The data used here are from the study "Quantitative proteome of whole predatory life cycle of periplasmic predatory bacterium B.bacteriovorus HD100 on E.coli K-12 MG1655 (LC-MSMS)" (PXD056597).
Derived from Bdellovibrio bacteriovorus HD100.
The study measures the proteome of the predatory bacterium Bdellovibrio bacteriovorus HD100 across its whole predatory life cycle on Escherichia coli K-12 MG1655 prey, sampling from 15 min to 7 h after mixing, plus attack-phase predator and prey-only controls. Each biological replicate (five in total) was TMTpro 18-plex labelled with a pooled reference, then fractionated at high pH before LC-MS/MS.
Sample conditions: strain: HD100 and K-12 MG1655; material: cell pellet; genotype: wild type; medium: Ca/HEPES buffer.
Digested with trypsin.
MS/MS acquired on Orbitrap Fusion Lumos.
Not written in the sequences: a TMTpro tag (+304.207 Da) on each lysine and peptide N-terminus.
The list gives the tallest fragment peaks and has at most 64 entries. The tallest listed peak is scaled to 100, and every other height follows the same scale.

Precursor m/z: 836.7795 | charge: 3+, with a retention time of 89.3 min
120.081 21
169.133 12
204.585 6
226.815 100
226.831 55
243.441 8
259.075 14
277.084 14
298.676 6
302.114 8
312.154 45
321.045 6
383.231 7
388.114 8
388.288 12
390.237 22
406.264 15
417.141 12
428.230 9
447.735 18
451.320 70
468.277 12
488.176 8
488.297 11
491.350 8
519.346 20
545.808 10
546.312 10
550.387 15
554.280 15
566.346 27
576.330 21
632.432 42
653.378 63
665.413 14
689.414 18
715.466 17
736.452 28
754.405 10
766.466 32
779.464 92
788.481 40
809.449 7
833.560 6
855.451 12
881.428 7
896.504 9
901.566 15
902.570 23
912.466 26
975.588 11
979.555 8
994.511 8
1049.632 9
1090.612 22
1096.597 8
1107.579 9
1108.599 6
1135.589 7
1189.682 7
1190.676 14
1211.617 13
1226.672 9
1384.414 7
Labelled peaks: y1 +K at 451.320 | y2 +V at 550.387 | y3 +D at 665.413 | y4 +A at 736.452 | b4 at 754.405 | b5 +T at 855.451 | b6 +G at 912.466 | b8 +LA at 1096.597 | b9 +D at 1211.617 | immonium F at 120.081
Peptide candidates: {"AQSYTGLADWDFIADVK": "confident"}
Elemental formula: C103[13C]14H176N22[15N]4O34 | Theoretical neutral mass: 2507.3193 Da | Error: -1.1 ppm | Backbone bonds with an ion: 9 of 16 | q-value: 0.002 | Protein match: tRNA-dihydrouridine synthase (Bd0136, Q6MRF1) | Residues: 174-190 | Species: Bdellovibrio bacteriovorus | Measured neutral mass: 2507.317 Da | Residues the ladder does not order: A1-Y4, L7-A8, W10-I13
Likely interfering peptide: TIIM[+15.9949]PVDVFEM[+15.9949]ELSDK (3+, m/z 836.45): b2 at 519.346 | y2 at 566.346 | b3 at 632.432 | y3 at 653.378 | y4 at 766.466 | b4 at 779.464 | b6 at 975.588 | b7 at 1090.612 | b8 at 1189.682